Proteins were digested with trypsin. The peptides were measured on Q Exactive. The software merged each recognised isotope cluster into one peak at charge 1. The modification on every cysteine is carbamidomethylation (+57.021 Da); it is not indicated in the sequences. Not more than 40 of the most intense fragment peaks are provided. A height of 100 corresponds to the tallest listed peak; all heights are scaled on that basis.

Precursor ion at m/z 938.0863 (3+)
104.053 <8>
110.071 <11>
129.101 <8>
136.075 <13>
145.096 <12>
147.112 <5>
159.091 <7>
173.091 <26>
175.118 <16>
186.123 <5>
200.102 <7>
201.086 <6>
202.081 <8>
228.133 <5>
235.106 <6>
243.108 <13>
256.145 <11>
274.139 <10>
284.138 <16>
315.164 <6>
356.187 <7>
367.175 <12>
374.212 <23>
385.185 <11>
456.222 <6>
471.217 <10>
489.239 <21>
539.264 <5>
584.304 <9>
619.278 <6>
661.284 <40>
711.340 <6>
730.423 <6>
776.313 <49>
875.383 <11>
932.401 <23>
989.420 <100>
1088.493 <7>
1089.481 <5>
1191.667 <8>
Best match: TATPWTAYAQAEMTSNVGGVDGDDAQR (0.90)
Formula: C117H178N34O45S; Calculated monoisotopic mass: 2811.2406 Da; Explained intensity: 82%; Bonds covered: 11 of 26
Fragment annotation: 175.118 (y1 +R) | 374.212 (y3 +AQ) | 489.239 (y4 +D) | 661.284 (y6 +GD) | 776.313 (y7 +D) | 875.383 (y8 +V) | 932.401 (y9 +G) | 989.420 (y10 +G) | 1088.493 (y11 +V) | 173.091 (b2 +TA) | 274.139 (b3 +T) | 539.264 (b5-H2O) | 711.340 (b7-H2O) | 145.096 (a2) | 200.102 (internal AQ) | 201.086 (internal AE) | 202.081 (internal SN) | 235.106 (internal AY) | 256.145 (internal PW-CO) | 284.138 (internal PW) | 367.175 (internal TPW-H2O) | 385.185 (internal TPW) | 456.222 (internal ATPW) | 104.053 (M immonium) | 136.075 (Y immonium) | 159.091 (W immonium)